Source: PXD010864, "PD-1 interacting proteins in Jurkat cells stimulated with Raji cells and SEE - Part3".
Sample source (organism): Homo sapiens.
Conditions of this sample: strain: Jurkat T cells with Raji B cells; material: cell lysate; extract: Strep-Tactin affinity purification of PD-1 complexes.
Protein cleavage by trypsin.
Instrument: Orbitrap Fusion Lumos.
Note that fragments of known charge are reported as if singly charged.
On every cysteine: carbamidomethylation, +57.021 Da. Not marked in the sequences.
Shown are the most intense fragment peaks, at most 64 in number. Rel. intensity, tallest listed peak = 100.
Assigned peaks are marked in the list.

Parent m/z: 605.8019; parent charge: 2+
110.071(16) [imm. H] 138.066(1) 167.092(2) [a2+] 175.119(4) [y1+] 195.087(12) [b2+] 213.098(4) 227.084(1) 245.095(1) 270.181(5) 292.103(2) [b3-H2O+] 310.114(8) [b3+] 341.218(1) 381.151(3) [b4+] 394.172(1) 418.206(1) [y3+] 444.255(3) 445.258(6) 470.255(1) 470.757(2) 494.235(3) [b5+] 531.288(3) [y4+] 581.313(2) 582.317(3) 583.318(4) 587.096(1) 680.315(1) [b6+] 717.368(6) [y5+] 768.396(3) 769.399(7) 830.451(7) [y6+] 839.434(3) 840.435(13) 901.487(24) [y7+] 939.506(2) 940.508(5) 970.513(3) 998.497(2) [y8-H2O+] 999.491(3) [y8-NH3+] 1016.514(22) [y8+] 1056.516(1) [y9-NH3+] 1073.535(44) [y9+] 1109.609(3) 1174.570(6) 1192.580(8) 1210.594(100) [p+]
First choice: HGN(+0.98)ALWLNER (0.99)
Modified residues: deamidation on N3 | Mass error: +0.1 ppm | Intensity explained: 75% | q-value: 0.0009 | Source protein: Propionyl-CoA carboxylase alpha chain, mitochondrial (PCCA, P05165) | Measured neutral mass: 1209.589 Da